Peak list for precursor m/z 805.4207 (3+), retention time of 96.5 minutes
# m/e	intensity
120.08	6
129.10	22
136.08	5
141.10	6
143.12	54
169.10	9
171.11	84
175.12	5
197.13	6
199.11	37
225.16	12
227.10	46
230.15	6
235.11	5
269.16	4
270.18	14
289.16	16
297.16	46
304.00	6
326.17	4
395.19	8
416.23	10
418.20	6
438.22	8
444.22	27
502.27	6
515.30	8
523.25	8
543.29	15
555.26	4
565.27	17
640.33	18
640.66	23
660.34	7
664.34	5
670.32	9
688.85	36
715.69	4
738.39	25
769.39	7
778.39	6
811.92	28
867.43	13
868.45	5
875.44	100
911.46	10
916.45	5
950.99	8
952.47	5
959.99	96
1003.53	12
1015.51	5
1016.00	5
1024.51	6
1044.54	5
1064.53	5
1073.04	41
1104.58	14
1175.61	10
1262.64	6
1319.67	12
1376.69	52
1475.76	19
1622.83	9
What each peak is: 120.08: imm F | 141.10: int. PA-28 | 143.12: a2 | 169.10: int. PA | 171.11: b2 | 175.12: y1 | 197.13: int. VP | 199.11: int. PE-28 | 227.10: int. PE | 230.15: int. TK | 270.18: b3 | 289.16: y3 | 297.16: int. PAQ | 326.17: int. VPE | 395.19: int. PEPA | 418.20: y4 | 438.22: y8^2 | 444.22: int. PAQF | 502.27: y9^2 | 523.25: int. PEPAQ | 543.29: int. PAQFV | 565.27: y5 | 660.34: y13^2 | 664.34: y6 | 670.32: int. PEPAQF | 688.85: y14^2 | 715.69: y21^3 | 738.39: y15^2 | 778.39: y7 | 811.92: y16^2 | 875.44: y8 | 911.46: y18^2 | 950.99: y19-18^2 | 959.99: y19^2 | 1003.53: y9 | 1015.51: y20-18^2 | 1016.00: y20-17^2 | 1024.51: y20^2 | 1064.53: y21-17^2 | 1073.04: y21^2 | 1104.58: y10 | 1175.61: y11 | 1262.64: y12 | 1319.67: y13 | 1376.69: y14 | 1475.76: y15 | 1622.83: y16
Sequences that fit:
1. AVVPEPAQFVGGSATKPNVFEGGR | very strong
Modified residues: none; Calculated mass: 2413.2390 Da; Matched intensity: 86%; Backbone bonds with an ion: 20 of 23; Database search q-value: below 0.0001; Neutral mass: 2413.240 Da

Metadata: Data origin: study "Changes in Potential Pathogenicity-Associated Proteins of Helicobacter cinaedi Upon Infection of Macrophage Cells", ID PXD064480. The sample derives from Helicobacter cinaedi CCUG 18818 = ATCC BAA-847. Digestion: trypsin. The experiment used Q Exactive HF as its mass spectrometer.